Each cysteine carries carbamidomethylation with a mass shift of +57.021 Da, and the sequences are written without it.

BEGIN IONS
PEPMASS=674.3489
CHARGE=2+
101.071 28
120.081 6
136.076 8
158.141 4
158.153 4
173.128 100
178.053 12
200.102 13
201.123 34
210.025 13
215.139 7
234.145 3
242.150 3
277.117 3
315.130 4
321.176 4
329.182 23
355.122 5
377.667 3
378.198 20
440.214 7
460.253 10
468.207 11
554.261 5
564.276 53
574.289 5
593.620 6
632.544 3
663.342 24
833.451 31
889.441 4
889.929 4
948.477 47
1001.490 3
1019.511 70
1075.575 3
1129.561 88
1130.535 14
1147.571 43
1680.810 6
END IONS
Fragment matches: y2 +SK (234.145), y3 +S (321.176), y4 +G (378.198), y5 +W (564.276), y6 +V (663.342), y8 +GL (833.451), y9 +D (948.477), y10 +A (1019.511), y11 +Q (1147.571), y11++ (574.289), b2 +SI (201.123), b3 +Q (329.182), y11-H2O (1129.561), y11-NH3 (1130.535), b6-H2O (554.261), a2 (173.128), internal QA (200.102), internal IQ (242.150), internal QAD (315.130), imm(Q) (101.071)
Match: SIQADGLVWGSSK, probability 99%
Mods: none
Elemental formula: C59H94N16O20
Calculated mass: 1346.6830 Da
Error: +0.2 ppm
Order taken from the database: S1-I2, G6-L7, S12-K13

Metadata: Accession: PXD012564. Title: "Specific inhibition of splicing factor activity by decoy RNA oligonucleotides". Species: Homo sapiens. Sample details: strain: HEK293; material: nuclear extract; extract: biotinylated RNA oligonucleotide pull-down. The enzyme used for digestion was trypsin. Analysis was carried out on Q Exactive. The peak lists were processed by MaxQuant, which moves fragments of known charge to their 1+ m/z.